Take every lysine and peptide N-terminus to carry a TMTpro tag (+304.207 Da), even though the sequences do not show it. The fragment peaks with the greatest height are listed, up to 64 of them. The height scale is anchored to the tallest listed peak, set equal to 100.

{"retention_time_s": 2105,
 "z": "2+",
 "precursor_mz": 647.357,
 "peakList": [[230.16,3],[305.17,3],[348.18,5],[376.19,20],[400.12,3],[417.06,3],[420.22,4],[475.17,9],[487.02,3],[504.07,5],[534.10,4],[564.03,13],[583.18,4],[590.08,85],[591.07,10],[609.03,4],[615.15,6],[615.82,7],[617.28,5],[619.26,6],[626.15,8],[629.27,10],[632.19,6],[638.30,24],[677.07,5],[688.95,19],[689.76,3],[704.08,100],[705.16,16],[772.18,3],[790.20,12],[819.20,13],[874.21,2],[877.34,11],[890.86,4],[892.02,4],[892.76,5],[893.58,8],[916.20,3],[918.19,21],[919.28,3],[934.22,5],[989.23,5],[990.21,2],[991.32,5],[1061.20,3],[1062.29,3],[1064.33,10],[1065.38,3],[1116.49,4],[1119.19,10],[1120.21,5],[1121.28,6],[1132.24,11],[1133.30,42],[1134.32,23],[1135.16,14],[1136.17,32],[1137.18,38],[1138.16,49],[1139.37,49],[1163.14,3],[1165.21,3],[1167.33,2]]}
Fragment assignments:
376.19 → b1
417.06 → y4
475.17 → b2
487.02 → y5-17
504.07 → y5
590.08 → b3
591.07 → b3 isotope
617.28 → y6
638.30 → precursor-18^2+
677.07 → b4
704.08 → y7
705.16 → y7 isotope
772.18 → b5-18
790.20 → b5
819.20 → y8
877.34 → b6
916.20 → b7-18
918.19 → y9
919.28 → y9 isotope
934.22 → b7
991.32 → b8
1119.19 → b9
1120.21 → b9 isotope
Best match: AVDSLSGGQR (99%)
Molecular formula: C47[13C]7H93N15[15N]2O19; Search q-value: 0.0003; Measured neutral mass: 1292.699 Da; Stretches of unproven order: none

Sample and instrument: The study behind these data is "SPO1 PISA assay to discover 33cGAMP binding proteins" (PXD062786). The analysed material came from Bacillus phage SPO1. Sample conditions: material: phage-infected cell lysate; extract: soluble protein after heat treatment (PISA); multiplexed conditions: buffer control, 3′3′-cGAMP 200 µM, 3′3′-cGG 200 µM; heat gradient 48–58 °C. The digesting enzyme was trypsin. The mass spectrometer used was Orbitrap Eclipse, with CID as the fragmentation method. Low-resolution MS/MS; allow 0.5 m/z on fragment masses.